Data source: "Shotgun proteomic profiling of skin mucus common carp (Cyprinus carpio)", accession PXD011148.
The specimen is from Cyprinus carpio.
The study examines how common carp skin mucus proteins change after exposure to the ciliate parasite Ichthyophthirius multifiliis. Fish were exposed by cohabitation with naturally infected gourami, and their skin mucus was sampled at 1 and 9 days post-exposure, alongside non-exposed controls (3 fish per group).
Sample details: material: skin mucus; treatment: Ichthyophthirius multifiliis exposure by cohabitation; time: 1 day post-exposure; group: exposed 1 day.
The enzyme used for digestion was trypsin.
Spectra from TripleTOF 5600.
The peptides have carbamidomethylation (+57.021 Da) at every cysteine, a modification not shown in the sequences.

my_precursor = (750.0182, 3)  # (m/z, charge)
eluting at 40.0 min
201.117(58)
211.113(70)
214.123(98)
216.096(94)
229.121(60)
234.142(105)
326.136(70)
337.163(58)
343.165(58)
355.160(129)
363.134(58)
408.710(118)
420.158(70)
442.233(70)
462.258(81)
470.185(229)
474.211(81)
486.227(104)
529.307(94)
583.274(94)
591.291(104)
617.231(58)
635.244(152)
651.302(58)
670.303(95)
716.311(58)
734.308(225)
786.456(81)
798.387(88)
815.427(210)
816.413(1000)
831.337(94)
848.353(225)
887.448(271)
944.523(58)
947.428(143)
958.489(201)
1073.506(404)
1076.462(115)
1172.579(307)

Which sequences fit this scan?
SQM(+15.99)SGQVNVEVDAAPQEDLSK
Conf.: 99%

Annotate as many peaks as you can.
216.096	b2
234.142	y2
355.160	int(PQE)
363.134	b3
408.710	y7²⁺
420.158	int(QM(+15.99)SG)
462.258	y4
470.185	int(PQED)
583.274	int(PQEDL)
591.291	y5
617.231	b6-H2O
635.244	b6
651.302	y12²⁺
670.303	int(PQEDLS)
716.311	b7-H2O
734.308	b7
798.387	y7-H2O
816.413	y7
831.337	b8-NH3
848.353	b8
887.448	y8
947.428	b9
958.489	y9
1073.506	y10
1076.462	b10
1172.579	y11

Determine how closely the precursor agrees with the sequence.
theoretical_mz=750.0181; error=+0.1 ppm.

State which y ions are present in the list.
y2, y4, y5, y7, y8, y9, y10, y11 and y12.

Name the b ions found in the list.
b2, b3, b6, b7, b8, b9 and b10.

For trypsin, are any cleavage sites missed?
None present.